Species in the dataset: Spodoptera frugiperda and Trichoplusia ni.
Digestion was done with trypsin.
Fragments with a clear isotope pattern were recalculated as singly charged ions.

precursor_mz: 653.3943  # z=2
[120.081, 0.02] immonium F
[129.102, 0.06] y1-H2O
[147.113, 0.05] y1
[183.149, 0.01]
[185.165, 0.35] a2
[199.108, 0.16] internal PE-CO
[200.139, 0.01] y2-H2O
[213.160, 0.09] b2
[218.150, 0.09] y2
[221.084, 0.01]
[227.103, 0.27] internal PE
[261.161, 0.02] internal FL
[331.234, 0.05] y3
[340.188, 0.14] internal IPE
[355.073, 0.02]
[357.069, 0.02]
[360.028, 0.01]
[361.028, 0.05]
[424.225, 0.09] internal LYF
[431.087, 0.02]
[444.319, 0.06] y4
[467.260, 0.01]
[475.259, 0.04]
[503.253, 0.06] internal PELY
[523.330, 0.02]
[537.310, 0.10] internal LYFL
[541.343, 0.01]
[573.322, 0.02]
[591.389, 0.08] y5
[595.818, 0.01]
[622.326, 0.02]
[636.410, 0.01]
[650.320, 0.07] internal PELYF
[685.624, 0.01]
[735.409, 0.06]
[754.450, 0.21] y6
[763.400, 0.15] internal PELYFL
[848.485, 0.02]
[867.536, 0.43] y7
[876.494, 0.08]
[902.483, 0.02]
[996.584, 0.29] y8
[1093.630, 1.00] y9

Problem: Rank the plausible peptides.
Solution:
1. VIPELYFLIAK	0.99

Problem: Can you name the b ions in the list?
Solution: b2.

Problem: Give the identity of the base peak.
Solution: The ion at m/z 1093.630 is y9, corresponding to the last 9 residues (PELYFLIAK), charge 1+.

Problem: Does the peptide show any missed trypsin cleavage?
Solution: The peptide contains none.